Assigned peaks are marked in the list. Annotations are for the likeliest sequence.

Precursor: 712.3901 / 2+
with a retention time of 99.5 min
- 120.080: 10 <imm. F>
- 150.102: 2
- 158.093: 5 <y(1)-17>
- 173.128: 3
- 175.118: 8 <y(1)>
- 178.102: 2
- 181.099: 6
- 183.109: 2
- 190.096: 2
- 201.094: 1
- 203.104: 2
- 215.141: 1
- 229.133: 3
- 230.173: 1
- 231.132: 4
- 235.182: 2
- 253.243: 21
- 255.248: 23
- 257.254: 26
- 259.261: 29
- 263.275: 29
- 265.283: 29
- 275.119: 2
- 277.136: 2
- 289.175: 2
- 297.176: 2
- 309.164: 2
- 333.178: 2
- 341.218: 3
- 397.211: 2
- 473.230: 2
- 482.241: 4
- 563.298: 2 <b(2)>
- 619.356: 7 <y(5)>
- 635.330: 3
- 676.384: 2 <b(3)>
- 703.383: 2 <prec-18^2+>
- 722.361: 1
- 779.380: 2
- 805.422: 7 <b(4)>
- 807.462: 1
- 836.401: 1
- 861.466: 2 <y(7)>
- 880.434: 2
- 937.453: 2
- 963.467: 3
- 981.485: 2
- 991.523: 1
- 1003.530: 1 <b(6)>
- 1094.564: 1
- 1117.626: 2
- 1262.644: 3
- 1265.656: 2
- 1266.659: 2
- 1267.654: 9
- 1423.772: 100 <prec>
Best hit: [TMTpro]-EELEPTVFR
Confidence: 90%
Modified residues: a TMTpro tag on the N-terminus
Elemental formula: C58[13C]7H103N13[15N]2O20
Calculated monoisotopic mass: 1422.7679 Da
Share of listed intensity explained: 37%
Backbone bonds with an ion: 5 of 8
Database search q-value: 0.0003
Measured neutral mass: 1422.766 Da
Residues the ladder does not order: E1-E2, P5-T6, V7-F8

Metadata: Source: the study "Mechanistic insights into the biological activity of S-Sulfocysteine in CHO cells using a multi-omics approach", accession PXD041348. Derived from Cricetulus griseus. Experimental condition: run type: fraction series; strain: CHO-K1 GS; material: cells; extract: tryptic peptides, high pH reversed-phase fraction; fraction: fraction 1. The digesting enzyme was trypsin. Which instrument? timsTOF Pro.